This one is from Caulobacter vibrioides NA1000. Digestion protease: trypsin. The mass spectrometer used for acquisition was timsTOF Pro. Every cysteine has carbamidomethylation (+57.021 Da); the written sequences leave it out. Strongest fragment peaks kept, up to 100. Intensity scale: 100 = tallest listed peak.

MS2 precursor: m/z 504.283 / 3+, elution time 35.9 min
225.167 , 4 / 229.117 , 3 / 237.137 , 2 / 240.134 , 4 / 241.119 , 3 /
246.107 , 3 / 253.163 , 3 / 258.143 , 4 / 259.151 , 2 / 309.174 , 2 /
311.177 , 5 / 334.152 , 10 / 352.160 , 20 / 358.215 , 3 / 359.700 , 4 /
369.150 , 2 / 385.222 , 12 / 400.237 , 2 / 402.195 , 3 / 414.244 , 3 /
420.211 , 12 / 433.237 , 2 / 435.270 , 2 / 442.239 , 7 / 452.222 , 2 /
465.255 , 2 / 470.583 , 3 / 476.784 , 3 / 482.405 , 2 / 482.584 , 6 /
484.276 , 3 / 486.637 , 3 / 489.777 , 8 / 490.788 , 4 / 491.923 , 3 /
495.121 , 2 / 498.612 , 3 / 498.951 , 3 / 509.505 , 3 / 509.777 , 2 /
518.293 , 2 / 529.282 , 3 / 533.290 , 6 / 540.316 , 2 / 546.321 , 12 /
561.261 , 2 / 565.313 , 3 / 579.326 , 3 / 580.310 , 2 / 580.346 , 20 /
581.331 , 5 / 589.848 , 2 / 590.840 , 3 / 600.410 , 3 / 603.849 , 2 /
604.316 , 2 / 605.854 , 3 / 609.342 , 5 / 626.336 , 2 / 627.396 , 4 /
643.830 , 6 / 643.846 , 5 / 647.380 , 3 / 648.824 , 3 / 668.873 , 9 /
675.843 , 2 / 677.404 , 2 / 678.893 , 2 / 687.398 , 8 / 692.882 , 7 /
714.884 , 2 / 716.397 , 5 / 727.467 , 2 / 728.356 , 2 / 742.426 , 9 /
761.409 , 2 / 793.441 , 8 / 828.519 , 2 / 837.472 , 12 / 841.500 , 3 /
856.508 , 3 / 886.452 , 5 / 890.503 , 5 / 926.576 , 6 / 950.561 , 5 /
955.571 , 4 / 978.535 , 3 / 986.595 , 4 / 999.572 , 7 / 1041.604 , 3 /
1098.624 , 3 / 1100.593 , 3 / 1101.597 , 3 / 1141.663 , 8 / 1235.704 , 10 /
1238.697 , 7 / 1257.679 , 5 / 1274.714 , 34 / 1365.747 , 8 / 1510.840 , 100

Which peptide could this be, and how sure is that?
{"HVDLRPFILSGEK": "99%"}

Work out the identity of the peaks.
- precursor, 1510.840
- y11, 1274.714
- y10 2+, 580.346
- b3, 352.160
- y4, 420.211
- b9 2+, 546.321
- DLR internal, 385.222
- b3-H2O, 334.152
- b11, 1235.704
- y7, 793.441
- y10-H2O, 1141.663
- y12 2+, 687.398
- b8 2+, 489.777
- y5, 533.290
- y11-NH3, 1257.679
- b5 2+, 311.177
- a8, 950.561
- b10-NH3 2+, 581.331
- y8, 890.503
- b11-H2O 2+, 609.342
- y2-H2O, 258.143
- b6 2+, 359.700
- PFI internal, 358.215
- y4-H2O, 402.195
- b8, 978.535
- precursor-NH3 3+, 498.612
- b2, 237.137
- b7 2+, 433.237
- y12-NH3 2+, 678.893
- b5-NH3, 604.316
- b10 2+, 589.848

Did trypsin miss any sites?
The peptide contains none.

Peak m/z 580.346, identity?
The m/z 580.346 peak is y10 2+, meaning the last 10 residues (LRPFILSGEK), charge 2+.